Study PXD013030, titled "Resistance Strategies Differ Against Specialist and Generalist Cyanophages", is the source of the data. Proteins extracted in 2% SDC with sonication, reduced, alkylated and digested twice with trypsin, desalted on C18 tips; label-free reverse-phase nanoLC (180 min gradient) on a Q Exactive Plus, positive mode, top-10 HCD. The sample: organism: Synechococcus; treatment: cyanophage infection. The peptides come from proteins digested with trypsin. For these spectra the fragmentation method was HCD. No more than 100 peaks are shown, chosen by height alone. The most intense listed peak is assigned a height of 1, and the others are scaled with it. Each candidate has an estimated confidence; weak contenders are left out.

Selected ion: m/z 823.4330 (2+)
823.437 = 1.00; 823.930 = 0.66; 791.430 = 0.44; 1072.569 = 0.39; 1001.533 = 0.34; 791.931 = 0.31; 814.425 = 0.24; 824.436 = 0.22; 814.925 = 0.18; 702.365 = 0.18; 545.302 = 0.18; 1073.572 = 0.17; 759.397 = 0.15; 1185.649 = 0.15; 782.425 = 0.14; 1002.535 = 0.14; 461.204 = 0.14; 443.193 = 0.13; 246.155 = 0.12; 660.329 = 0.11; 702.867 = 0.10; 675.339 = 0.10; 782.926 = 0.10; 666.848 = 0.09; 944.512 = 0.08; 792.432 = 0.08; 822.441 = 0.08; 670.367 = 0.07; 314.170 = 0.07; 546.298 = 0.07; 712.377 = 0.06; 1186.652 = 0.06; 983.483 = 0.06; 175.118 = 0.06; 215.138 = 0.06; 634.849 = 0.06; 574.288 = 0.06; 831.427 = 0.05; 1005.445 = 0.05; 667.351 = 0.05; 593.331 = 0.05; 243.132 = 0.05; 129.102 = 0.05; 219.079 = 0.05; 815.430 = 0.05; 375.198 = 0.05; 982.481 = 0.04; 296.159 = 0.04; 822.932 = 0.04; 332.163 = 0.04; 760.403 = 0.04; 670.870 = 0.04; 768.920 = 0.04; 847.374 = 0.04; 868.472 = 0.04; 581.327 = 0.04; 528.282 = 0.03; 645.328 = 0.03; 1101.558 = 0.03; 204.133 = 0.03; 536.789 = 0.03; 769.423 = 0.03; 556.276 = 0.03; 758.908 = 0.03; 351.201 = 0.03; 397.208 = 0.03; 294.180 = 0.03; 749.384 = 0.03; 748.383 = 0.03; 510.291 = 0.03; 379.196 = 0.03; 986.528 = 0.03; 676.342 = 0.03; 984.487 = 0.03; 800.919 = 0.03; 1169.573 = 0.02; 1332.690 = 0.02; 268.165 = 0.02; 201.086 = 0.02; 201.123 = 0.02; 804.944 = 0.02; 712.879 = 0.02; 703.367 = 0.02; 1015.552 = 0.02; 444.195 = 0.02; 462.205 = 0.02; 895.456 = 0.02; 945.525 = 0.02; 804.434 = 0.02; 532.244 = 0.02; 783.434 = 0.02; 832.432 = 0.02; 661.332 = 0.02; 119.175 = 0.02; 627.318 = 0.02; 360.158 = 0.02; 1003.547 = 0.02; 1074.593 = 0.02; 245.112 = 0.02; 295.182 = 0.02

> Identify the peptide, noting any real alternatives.
ELAM(+15.99)IAGK(+57.02)VDGLEAR
ID confidence: 90%

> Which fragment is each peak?
175.12: y1 +R; 246.16: y2 +A; 375.20: y3 +E; 545.30: y5 +GL; 660.33: y6 +D; 759.40: y7 +V; 944.51: y8 +K(+57.02); 1001.53: y9 +G; 1072.57: y10 +A; 536.79: y10^2+; 1185.65: y11 +I; 593.33: y11^2+; 1332.69: y12 +M(+15.99); 666.85: y12^2+; 702.37: y13^2+ +A; 758.91: y14^2+ +L; 243.13: b2 +EL; 314.17: b3 +A; 461.20: b4 +M(+15.99); 574.29: b5 +I; 645.33: b6 +A; 986.53: b9 +GK(+57.02)V; 1101.56: b10 +D; 634.85: y12-CH4SO^2+; 670.37: y13-CH4SO^2+; 296.16: b3-H2O; 397.21: b4-CH4SO; 443.19: b4-H2O; 510.29: b5-CH4SO; 556.28: b5-H2O; 581.33: b6-CH4SO; 627.32: b6-H2O; 215.14: a2; 546.30: a5; 791.43: p-CH4SO^2+; 814.43: p-H2O^2+; 201.09: int EA; 219.08: int AM(+15.99); 332.16: int LAM(+15.99); 444.20: b4-H2O iso1; 462.21: b4 iso1; 661.33: y6 iso1; 667.35: y12^2+ iso1; 670.87: y13-CH4SO^2+ iso1; 702.87: y13^2+ iso1; 703.37: y13^2+ iso2; 760.40: y7 iso1; 791.93: p-CH4SO^2+ iso1; 792.43: p-CH4SO^2+ iso2; 814.93: p-H2O^2+ iso1; 815.43: p-H2O^2+ iso2; 1002.54: y9 iso1; 1003.55: y9 iso2; 1073.57: y10 iso1; 1186.65: y11 iso1

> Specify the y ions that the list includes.
y1, y2, y3, y5, y6, y7, y8, y9, y10, y11, y12, y13 and y14.

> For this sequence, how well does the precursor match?
From the calculated m/z, 823.4325, an error of +0.6 ppm follows.

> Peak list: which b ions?
b2, b3, b4, b5, b6, b9 and b10.